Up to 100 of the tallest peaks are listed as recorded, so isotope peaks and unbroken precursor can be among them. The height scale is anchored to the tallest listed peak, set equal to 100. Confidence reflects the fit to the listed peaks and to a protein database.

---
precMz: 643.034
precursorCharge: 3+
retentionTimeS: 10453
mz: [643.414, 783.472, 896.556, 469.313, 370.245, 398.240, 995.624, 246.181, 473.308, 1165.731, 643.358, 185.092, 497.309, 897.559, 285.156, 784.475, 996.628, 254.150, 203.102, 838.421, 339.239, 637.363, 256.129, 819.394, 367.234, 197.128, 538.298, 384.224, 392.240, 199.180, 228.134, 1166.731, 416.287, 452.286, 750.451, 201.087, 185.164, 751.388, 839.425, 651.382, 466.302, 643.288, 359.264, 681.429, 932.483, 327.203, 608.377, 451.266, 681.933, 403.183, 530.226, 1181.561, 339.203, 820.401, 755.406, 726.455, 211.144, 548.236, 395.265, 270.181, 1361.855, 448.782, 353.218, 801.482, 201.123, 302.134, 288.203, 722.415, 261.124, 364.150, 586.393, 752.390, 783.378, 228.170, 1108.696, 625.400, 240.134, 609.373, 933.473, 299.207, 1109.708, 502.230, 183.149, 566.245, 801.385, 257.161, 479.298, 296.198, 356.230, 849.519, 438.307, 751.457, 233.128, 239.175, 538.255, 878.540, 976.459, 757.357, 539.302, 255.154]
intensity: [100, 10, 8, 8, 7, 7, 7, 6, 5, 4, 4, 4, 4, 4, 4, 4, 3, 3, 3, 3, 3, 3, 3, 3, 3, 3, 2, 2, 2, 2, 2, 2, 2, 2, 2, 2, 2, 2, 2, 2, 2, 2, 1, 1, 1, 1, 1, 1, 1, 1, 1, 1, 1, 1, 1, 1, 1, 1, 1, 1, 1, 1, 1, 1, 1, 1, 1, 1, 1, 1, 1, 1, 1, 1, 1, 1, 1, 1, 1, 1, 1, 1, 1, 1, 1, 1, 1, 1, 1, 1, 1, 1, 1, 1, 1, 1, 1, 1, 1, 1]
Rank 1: TTAEYPVGIVLGT[-18.0106]GLGGLVK
Match probability: 70%
Measured neutral mass: 1926.080 Da
Fragment assignments: b2-H2O (185.092) | int. PV (197.128) | int. AE (201.087) | b2 (203.102) | int. GLG (228.134) | y2-H2O (228.170) | int. YP-CO (233.128) | y2 (246.181) | int. PVG (254.150) | int. PVG+i (255.154) | b3-H2O (256.129) | int. YP (261.124) | int. VGI (270.181) | int. GLGG (285.156) | int. TAE (302.134) | int. GGLV (327.203) | int. VLGT[-18.0106] (353.218) | y3 (359.264) | int. AEY (364.150) | int. PVGI (367.234) | y9²⁺ (392.240) | b4 (403.183) | y4 (416.287) | y10²⁺ (448.782) | int. PVGIV (466.302) | y5 (473.308) | a5 (538.255) | b5-H2O (548.236) | b5 (566.245) | y6 (586.393) | precursor-NH3³⁺ (637.363) | y15²⁺ (681.429) | y15²⁺+i (681.933) | y8 (726.455) | y9 (783.472) | y9+i (784.475) | b8-H2O (801.385) | b8 (819.394) | b8+i (820.401) | y10-H2O (878.540) | y10 (896.556) | y10+i (897.559) | y11 (995.624) | y11+i (996.628) | y13 (1165.731) | y13+i (1166.731) | y15 (1361.855)

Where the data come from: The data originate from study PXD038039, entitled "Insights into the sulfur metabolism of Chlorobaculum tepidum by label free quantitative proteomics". Species: Chlorobaculum tepidum TLS. Sample conditions: material: whole cell lysate; time: 40 hours post incubation. The proteins underwent trypsin digestion. Method used for fragmentation: HCD.